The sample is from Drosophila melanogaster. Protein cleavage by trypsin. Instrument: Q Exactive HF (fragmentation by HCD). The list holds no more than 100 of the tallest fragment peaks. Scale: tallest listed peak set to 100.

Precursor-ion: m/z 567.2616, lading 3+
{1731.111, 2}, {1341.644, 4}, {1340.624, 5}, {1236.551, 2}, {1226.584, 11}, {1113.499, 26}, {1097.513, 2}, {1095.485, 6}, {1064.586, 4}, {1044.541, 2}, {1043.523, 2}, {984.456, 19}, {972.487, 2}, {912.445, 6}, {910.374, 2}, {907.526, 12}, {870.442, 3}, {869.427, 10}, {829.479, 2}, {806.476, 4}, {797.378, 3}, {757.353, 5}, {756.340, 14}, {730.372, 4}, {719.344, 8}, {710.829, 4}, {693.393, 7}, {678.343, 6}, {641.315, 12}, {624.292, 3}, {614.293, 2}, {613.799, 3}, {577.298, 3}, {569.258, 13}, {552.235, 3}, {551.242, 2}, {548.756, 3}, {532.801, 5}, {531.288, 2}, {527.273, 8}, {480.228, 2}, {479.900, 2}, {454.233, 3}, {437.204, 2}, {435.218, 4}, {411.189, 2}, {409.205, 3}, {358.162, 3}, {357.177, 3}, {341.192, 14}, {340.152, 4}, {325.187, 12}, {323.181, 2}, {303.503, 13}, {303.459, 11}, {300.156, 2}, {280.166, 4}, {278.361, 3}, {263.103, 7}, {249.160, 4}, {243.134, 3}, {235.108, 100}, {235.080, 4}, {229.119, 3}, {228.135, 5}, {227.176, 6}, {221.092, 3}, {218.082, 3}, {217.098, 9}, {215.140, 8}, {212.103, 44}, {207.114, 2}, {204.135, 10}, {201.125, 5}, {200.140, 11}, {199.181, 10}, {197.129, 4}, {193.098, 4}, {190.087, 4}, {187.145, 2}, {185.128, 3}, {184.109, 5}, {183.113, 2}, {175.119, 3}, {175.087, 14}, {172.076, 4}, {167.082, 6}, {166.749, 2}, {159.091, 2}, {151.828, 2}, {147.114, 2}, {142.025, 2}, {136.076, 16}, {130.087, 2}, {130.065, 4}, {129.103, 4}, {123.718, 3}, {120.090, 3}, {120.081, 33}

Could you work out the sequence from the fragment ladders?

A precursor at m/z 567.2616 with charge 3+ means a neutral mass of 1698.763 Da.

y ladder from the C-terminus, baseline water + proton = 19.018:
y1 147.114: +128.096 = K
y2 204.135: +57.021 = G
y3 341.192: +137.057 = H
y4 527.273: +186.081 = W
y5 641.315: +114.042 = N
y6 756.340: +115.025 = D
y7 869.427: +113.087 = L/I
y8 984.456: +115.029 = D
y9 1113.499: +129.043 = E
y10 1226.584: +113.085 = L/I
y11 1340.624: +114.040 = N
From the final y ion to the whole peptide (MH+): 359.15 = an unread stretch

So far the sequence reads (359.15 Da)NLEDLDNWHGK, with masses in place of the unread parts. Leu and Ile weigh the same, so both are written L.

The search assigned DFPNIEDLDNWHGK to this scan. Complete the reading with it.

Gap 359.15 -> DFP (359.148)
Total: 1698.764 Da calculated, 1698.763 Da from the precursor.

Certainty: 99%
What each peak is: 120.081: immonium F, 129.103: y1-H2O, 130.087: y1-NH3, 147.114: y1, 159.091: immonium W, 184.109: int. PN-CO, 200.140: int. NI-CO, 201.125: int. DL-CO, 204.135: y2, 212.103: int. PN, 215.140: int. IE-CO, 228.135: int. NI, 229.119: int. DL, 235.108: a2, 243.134: int. IE, 263.103: b2, 323.181: y3-H2O, 325.187: int. PNI, 340.152: int. IED-H2O, 341.192: y3, 357.177: int. NIE, 358.162: int. IED, 435.218: y7++, 454.233: int. PNIE, 479.900: y12+++, 527.273: y4, 569.258: int. PNIED, 613.799: y10++, 624.292: y5-NH3, 641.315: y5, 710.829: y12-NH3++, 719.344: y12++, 756.340: y6, 869.427: y7, 984.456: y8, 1095.485: y9-H2O, 1113.499: y9, 1226.584: y10, 1340.624: y11